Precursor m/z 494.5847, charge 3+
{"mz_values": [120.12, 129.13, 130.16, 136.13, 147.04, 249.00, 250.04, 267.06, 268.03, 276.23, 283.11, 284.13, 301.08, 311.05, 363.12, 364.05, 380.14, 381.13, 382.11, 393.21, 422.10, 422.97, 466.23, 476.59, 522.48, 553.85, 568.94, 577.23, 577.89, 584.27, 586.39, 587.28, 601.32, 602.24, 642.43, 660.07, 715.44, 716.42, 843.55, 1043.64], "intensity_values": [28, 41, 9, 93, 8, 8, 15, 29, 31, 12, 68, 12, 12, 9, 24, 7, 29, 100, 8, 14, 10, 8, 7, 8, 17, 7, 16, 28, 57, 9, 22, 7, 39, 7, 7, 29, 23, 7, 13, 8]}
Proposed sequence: YFQSLKNPNNEK
Certainty: 99%
Modifications: none | Elemental formula: C66H100N18O21 | Error: +0.8 ppm | Intensity explained: 51% | Backbone bonds with an ion: 8 of 11 | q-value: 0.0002
Fragment ions: 136.13 immonium Y, 283.11 a2, 129.13 y1-18, 601.32 y5, 660.07 y11(2+), 120.12 immonium F, 715.44 y6, 586.39 y10(2+), 522.48 y9(2+), 843.55 y7, 301.08 y5(2+), 276.23 y2, 422.10 y7(2+) or b3-17, 584.27 y5-17, 311.05 b2, 147.04 y1, 1043.64 y9, 716.42 y6 M+1, 602.24 y5 M+1

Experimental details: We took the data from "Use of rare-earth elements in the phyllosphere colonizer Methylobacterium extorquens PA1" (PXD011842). The sample derives from Methylorubrum extorquens PA1. Conditions of this sample: strain: PA1; material: bacterial cells; setting: in planta (Arabidopsis thaliana phyllosphere). Protein digestion was performed with trypsin. MS instrument: Orbitrap Fusion | fragmentation: HCD. MS2 resolution: low (0.5 m/z tolerance).